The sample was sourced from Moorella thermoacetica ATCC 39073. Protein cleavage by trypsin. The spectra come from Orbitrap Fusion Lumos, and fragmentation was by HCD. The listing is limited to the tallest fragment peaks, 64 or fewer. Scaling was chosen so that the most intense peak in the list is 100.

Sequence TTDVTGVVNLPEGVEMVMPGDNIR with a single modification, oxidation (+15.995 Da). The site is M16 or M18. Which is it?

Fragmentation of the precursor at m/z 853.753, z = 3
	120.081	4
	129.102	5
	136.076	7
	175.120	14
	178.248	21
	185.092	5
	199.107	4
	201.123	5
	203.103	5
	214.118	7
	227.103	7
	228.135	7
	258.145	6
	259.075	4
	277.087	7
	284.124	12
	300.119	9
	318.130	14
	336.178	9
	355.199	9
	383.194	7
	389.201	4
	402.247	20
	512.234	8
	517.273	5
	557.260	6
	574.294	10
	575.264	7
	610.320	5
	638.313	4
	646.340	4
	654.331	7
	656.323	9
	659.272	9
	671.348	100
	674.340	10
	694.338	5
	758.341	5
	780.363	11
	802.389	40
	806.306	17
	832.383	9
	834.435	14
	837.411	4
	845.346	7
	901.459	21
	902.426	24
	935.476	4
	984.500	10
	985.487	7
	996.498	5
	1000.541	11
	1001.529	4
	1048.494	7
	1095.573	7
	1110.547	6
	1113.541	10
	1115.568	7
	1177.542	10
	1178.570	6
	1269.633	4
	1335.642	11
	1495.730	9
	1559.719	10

Site = M16; peptide = TTDVTGVVNLPEGVEM(ox)VMPGDNIR. What is seen for y7 at 802.389 and y8 at 901.459 fits M16 and does not fit M18.

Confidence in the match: 99%
Peaks accounted for: 175.120 is y1, 185.092 is b2-H2O, 199.107 is internal-PE-CO, 201.123 is internal-VT, 203.103 is b2, 214.118 is internal-VN, 227.103 is internal-PE, 228.135 is internal-NL, 258.145 is internal-VTG, 259.075 is internal-EM(ox)-H2O, 277.087 is internal-EM(ox), 284.124 is internal-PEG, 300.119 is b3-H2O, 318.130 is b3, 336.178 is y6^2+, 383.194 is internal-PEGV, 402.247 is y3, 512.234 is internal-PEGVE, 517.273 is y4, 557.260 is b6-H2O, 574.294 is y5, 575.264 is b6, 646.340 is a7, 656.323 is b7-H2O, 659.272 is internal-PEGVEM(ox), 671.348 is y6, 674.340 is b7, 780.363 is y14^2+, 802.389 is y7, 901.459 is y8, 984.500 is y9-CH4SO, 1000.541 is b10, 1048.494 is y9, 1113.541 is y10-CH4SO, 1177.542 is y10, 1269.633 is y12-CH4SO, 1495.730 is y14-CH4SO, 1559.719 is y14